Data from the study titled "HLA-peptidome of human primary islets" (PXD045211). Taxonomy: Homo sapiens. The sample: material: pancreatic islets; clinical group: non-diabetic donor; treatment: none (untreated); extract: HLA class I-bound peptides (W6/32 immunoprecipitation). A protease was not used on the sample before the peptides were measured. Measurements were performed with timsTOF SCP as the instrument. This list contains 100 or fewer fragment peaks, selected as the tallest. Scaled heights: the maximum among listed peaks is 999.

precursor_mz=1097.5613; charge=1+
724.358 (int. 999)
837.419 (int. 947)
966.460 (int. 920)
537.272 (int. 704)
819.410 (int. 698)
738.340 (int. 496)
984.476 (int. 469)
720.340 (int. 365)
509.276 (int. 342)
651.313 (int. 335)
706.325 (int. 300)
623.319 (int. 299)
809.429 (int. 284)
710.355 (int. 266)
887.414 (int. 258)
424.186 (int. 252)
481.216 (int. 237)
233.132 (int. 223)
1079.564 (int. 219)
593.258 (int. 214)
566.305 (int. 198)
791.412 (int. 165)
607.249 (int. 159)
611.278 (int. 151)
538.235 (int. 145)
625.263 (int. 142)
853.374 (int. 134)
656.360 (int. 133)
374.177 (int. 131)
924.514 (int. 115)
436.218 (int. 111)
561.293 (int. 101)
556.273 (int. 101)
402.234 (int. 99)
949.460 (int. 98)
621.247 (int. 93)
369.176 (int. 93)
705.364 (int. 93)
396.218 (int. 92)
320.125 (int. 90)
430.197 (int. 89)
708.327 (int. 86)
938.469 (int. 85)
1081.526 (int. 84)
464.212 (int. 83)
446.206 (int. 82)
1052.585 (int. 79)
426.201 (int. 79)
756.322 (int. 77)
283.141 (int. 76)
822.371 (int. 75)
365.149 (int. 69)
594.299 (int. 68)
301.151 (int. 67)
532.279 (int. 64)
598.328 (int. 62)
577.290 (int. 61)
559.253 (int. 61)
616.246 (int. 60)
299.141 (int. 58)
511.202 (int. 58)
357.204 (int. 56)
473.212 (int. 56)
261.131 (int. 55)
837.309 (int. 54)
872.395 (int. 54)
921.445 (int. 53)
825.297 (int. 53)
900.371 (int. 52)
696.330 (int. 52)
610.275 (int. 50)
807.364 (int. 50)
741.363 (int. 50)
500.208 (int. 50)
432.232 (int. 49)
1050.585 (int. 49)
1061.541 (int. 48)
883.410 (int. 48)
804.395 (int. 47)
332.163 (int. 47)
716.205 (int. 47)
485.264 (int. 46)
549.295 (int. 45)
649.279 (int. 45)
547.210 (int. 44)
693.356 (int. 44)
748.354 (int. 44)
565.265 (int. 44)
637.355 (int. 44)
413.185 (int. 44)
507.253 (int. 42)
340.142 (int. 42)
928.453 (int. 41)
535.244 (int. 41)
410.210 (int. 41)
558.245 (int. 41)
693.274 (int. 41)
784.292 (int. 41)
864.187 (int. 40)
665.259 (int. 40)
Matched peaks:
y6: 561.293
y7 +Y: 724.358
y8 +Y: 887.414
y9 +P: 984.476
b4: 537.272
b5 +G: 594.299
b6 +G: 651.313
b7 +S: 738.340
b8 +V: 837.419
b9 +E: 966.460
y7-H2O: 706.325
b7-H2O: 720.340
b8-H2O: 819.410
a4: 509.276
a5: 566.305
a6: 623.319
a7: 710.355
a8: 809.429
a9: 938.469
p-H2O: 1079.564
internal-GGSV: 301.151
internal-YGGS: 365.149
internal-PYY: 424.186
internal-PYYG: 481.216
internal-PYYGG: 538.235
internal-PYYGGS: 625.263
Proposed peptide: LPYYGGSVEI
Probability: 99%
Calculated mass: 1096.5441 Da
Mass error: +9.1 ppm
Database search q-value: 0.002
Residues whose order the peaks leave open: none